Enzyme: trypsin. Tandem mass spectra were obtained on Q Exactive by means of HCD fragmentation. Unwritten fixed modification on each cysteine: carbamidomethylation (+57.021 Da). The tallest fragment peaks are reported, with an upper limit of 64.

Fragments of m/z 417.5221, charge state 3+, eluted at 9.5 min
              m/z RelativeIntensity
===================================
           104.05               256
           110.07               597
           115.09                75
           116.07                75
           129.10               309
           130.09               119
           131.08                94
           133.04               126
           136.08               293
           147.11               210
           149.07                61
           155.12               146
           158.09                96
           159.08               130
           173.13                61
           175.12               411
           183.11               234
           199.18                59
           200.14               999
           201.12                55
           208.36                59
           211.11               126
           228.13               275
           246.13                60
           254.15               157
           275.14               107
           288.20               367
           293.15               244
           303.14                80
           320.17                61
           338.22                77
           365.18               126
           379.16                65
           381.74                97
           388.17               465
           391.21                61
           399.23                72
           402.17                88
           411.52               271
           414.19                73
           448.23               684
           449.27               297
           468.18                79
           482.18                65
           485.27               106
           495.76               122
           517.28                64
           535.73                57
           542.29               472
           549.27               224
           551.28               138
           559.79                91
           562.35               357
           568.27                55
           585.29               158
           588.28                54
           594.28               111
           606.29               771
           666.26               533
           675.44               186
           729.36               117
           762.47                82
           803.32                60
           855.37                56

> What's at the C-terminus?
Arginine (R).

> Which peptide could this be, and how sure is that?
YRACDHCLR (near certain)

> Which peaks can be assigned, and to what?
110.07,imm. H
133.04,imm. C(cam)
136.08,imm. Y
158.09,y1-NH3
175.12,y1
288.20,y2
293.15,y4++
303.14,b2-NH3
320.17,b2
391.21,b3
402.17,b6++
411.52,precursor-H2O+++
448.23,y3
482.18,b7++
535.73,y8-NH3++
568.27,y4-NH3
585.29,y4
666.26,b5
803.32,b6

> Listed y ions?
y1, y2, y3 and y4.

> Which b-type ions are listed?
b2, b3, b5, b6 and b7.